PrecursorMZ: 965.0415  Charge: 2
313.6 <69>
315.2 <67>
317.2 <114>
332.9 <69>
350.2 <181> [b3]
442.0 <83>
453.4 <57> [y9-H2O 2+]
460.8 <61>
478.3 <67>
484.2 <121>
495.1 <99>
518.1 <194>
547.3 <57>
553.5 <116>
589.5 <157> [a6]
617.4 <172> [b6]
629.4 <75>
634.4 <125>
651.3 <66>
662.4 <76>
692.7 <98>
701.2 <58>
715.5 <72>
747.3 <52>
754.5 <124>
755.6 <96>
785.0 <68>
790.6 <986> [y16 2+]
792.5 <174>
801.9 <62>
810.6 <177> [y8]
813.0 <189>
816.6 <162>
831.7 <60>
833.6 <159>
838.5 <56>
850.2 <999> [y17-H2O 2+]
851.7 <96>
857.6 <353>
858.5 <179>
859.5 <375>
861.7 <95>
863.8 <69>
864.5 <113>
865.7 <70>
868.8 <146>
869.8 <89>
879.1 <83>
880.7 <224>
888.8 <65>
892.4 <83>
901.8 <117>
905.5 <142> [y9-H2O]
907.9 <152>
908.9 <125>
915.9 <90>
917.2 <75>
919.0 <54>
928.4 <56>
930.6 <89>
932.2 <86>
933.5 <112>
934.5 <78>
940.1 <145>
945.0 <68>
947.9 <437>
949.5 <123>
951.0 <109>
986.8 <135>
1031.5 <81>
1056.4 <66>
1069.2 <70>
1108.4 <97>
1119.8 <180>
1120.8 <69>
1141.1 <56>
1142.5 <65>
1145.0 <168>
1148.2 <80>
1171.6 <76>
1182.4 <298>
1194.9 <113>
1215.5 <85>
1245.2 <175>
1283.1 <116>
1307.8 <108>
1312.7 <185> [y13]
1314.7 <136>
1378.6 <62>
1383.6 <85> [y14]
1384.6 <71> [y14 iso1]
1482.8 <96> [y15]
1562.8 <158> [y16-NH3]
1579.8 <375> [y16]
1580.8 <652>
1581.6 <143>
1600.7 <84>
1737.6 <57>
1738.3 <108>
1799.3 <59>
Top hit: VLHPVAGNSMLGHVVATAR
Confidence in the match: 0.90
Alternatives: none
Modified residues: none
Calculated monoisotopic mass: 1928.0414 Da
Error: +14.0 ppm
Share of listed intensity explained: 27%
Order not fixed by the main ion series: V1-H3, G7-L11, G12-R19

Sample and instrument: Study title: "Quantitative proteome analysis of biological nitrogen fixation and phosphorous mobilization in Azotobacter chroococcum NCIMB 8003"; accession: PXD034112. Cells washed in phosphate buffer, sonicated, proteins precipitated with 2D Clean-Up kit, resuspended in urea buffer; label-free LC-MS/MS on Orbitrap Fusion. Sample conditions: organism: Azotobacter chroococcum; strain: NCIMB 8003; material: cells. The proteins had been digested by trypsin. The instrument was Orbitrap Fusion, and the fragmentation method was CID. The fragment scans are low resolution (about ±0.5 m/z).